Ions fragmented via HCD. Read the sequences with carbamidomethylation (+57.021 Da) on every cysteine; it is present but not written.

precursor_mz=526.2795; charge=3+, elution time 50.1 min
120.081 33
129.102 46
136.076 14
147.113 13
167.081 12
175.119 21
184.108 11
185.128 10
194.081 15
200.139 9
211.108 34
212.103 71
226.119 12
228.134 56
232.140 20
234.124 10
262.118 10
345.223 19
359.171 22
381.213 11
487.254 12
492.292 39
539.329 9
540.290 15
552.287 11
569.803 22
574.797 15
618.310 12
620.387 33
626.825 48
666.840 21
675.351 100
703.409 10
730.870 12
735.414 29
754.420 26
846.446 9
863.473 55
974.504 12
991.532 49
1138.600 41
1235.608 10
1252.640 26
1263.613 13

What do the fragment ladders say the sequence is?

The uncharged mass of the precursor at m/z 526.2795 (3+) is 1575.817 Da.

y-ion series, C-terminus onward, starting at 19.018 (water plus a proton):
y1 175.119: +156.101 = R
y2 232.140: +57.021 = G
y3 345.223: +113.083 = L/I
y4 492.292: +147.069 = F
y5 620.387: +128.095 = K
y6 735.414: +115.027 = D
y7 863.473: +128.059 = Q
y8 991.532: +128.059 = Q
y9 1138.600: +147.068 = F
y10 1252.640: +114.040 = N
Subtract the last y ion from the whole peptide (MH+): 324.18 = residues left unassigned

So far the sequence reads [gap 324.18]NFQQDKFLGR, with masses in place of the unread parts. Each L may be isoleucine.

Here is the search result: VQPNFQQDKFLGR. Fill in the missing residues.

VQP accounts for the 324.18 gap (calc. 324.180).
Whole peptide: calculated 1575.816 Da, measured 1575.817.

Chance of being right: 0.99
Ion assignments:
ion	m/z
y1	175.119
y2	232.140
y3	345.223
y4	492.292
y5	620.387
y6	735.414
y7	863.473
y8	991.532
y9	1138.600
y9²⁺	569.803
y10	1252.640
y10²⁺	626.825
y11²⁺	675.351
b2	228.134
y7-NH3	846.446
y8-NH3	974.504
y10-NH3	1235.608
y10-NH3²⁺	618.310
y11-NH3²⁺	666.840
y12-NH3²⁺	730.870
b2-NH3	211.108
a2	200.139
int. PN-CO	184.108
int. PN	212.103
int. QP	226.119
int. NF-CO	234.124
int. NF	262.118
int. PNF	359.171
imm(F)	120.081